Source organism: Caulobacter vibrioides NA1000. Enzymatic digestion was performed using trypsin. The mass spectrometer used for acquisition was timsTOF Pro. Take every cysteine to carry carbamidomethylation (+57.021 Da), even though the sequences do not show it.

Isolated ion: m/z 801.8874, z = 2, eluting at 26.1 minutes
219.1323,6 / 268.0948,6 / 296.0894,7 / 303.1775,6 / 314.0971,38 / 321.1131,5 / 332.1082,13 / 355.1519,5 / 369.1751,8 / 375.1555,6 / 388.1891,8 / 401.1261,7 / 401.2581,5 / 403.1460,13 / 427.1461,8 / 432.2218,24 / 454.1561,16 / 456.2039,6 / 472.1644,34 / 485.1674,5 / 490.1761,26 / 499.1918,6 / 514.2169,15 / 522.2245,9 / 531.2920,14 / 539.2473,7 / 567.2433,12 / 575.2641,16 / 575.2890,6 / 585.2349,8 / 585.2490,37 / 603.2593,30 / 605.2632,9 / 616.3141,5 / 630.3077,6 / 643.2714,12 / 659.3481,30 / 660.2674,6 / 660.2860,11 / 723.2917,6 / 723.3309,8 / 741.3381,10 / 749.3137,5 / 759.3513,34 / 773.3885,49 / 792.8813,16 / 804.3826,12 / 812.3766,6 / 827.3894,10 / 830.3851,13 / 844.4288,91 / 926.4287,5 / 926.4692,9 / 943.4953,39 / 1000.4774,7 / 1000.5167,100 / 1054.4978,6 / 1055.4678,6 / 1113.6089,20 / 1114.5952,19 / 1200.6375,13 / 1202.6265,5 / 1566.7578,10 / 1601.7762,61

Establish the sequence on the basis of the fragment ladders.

With a charge of 2+, the precursor at m/z 801.8874 amounts to 1601.760 Da as a neutral molecule.

y series, read from the C-terminus, beginning at water plus a proton (19.018):
y2 303.1775: +284.1597 = tentatively Q + R, order unknown
y3 432.2218: +129.0443 = E
y4 531.2920: +99.0702 = V
y5 659.3481: +128.0561 = Q
y6 773.3885: +114.0404 = N
y7 844.4288: +71.0403 = A
y8 943.4953: +99.0665 = V
y9 1000.5167: +57.0214 = G
y10 1113.6089: +113.0922 = L/I
y11 1200.6375: +87.0286 = S
Whole peptide (MH+) minus the last y ion: 402.13 = a gap, not read here

From the N-terminus, the b series, with one proton (1.007) as its origin:
b? 332.1082: +331.1009 = a gap, not read here
b? 403.1460: +71.0378 = A
b? 490.1761: +87.0301 = S
b? 603.2593: +113.0832 = L/I
b? 660.2860: +57.0267 = G
b? 759.3513: +99.0653 = V
b? 830.3851: +71.0338 = A

These singly charged ions give only part of the sequence: [gap 331.1009]ASLGVANQVE[gap 284.1597]. Any L could be I.

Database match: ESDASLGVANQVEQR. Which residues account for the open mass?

331.1009: ESD, 331.102 by calculation
284.1597: QR, 284.160 by calculation
The whole peptide comes to 1601.765 Da, against 1601.760 measured.

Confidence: confident, 99%
Peak labels: 303.1775 (y2), 314.0971 (b3-H2O), 332.1082 (b3), 403.1460 (b4), 432.2218 (y3), 472.1644 (b5-H2O), 490.1761 (b5), 531.2920 (y4), 575.2641 (a6), 585.2490 (b6-H2O), 603.2593 (b6), 659.3481 (y5), 660.2860 (b7), 741.3381 (b8-H2O), 759.3513 (b8), 773.3885 (y6), 792.8813 (parent-H2O^2), 812.3766 (b9-H2O), 827.3894 (y7-NH3), 830.3851 (b9), 844.4288 (y7), 926.4287 (b10-H2O), 926.4692 (y8-NH3), 943.4953 (y8), 1000.5167 (y9), 1055.4678 (b11-NH3), 1113.6089 (y10), 1200.6375 (y11)